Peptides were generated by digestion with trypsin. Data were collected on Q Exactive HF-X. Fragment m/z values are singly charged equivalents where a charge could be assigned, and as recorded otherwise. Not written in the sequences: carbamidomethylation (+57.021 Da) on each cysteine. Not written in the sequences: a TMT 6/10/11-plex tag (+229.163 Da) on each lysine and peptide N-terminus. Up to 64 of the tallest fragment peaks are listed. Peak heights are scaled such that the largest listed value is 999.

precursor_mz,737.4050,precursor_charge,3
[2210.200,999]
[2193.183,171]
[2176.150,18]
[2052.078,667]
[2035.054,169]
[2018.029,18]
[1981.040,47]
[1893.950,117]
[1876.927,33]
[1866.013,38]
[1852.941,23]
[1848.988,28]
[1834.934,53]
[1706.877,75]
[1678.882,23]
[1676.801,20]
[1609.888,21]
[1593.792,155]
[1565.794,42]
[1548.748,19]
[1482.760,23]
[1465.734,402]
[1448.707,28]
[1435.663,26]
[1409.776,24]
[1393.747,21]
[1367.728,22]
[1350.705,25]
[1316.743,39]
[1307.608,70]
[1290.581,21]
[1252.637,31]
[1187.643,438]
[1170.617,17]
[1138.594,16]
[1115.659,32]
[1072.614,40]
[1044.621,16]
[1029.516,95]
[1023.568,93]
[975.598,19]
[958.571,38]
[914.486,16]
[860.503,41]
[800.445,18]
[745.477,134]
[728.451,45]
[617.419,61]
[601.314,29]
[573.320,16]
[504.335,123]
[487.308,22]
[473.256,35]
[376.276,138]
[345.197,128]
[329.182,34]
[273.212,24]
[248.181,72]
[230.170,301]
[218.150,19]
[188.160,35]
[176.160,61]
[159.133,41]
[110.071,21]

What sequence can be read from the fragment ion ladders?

Since the precursor at m/z 737.4050 has charge 3+, its neutral mass is 2209.193 Da.

y ions read from the C-terminal end; the starting point is water plus a proton (19.018):
y1 376.276: +357.258 = K(+229.16)
y2 504.335: +128.059 = Q
y3 617.419: +113.084 = L/I
y4 745.477: +128.058 = Q
y5 860.503: +115.026 = D
y6 1023.568: +163.065 = Y
y7 1138.594: +115.026 = D
y8 1252.637: +114.043 = N
y9 1609.888: +357.251 = K(+229.16)
y11 1866.013: +256.125 = possibly Q + Q
From the last y ion up to MH+: 344.19 = D with the terminal +229.16

b ladder, read from the N-terminal end, beginning with a proton (1.007):
b1 345.197: +344.190 = D with the terminal +229.16
b2 473.256: +128.059 = Q
b3 601.314: +128.058 = Q
b4 958.571: +357.257 = K(+229.16)
b5 1072.614: +114.043 = N
b6 1187.643: +115.029 = D
b7 1350.705: +163.062 = Y
b8 1465.734: +115.029 = D
b9 1593.792: +128.058 = Q
b10 1706.877: +113.085 = L/I
b11 1834.934: +128.057 = Q
MH+ minus water minus the last b ion: 357.26 = K(+229.16)

Spectrum assigned to DQQKNDYDQLQK (calc. 2209.195 Da). Caveat: nothing in these steps tells L from I.

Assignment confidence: high, 99%
Labelled peaks: y1 at 376.276, y2 at 504.335, y3 at 617.419, y4 at 745.477, y5 at 860.503, y6 at 1023.568, y7 at 1138.594, y8 at 1252.637, y9 at 1609.888, y11 at 1866.013, b1 at 345.197, b2 at 473.256, b3 at 601.314, b4 at 958.571, b5 at 1072.614, b6 at 1187.643, b7 at 1350.705, b8 at 1465.734, b9 at 1593.792, b10 at 1706.877, b11 at 1834.934, y2-NH3 at 487.308, y4-NH3 at 728.451, y11-NH3 at 1848.988, b6-NH3 at 1170.617, b8-NH3 at 1448.707, a3 at 573.320, a5 at 1044.621, a9 at 1565.794, a10 at 1678.882, p at 2210.200, cleaved tag at 230.170